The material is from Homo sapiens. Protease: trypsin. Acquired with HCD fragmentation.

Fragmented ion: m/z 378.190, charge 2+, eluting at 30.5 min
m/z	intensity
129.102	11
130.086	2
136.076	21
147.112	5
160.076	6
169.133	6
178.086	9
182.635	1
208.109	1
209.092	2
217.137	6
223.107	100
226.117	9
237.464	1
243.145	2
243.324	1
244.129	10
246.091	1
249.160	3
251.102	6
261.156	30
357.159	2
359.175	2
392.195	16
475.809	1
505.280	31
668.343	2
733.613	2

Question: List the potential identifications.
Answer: SYLMNK (prob. 0.99)

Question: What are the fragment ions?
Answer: y1-18 129.102; y1-17 130.086; Imm-Y 136.076; y1 147.112; a2 223.107; y2-18 243.145; y2-17 244.129; internal MN 246.091; b2 251.102; y2 261.156; internal LMN 359.175; y3 392.195; y4 505.280; y5 668.343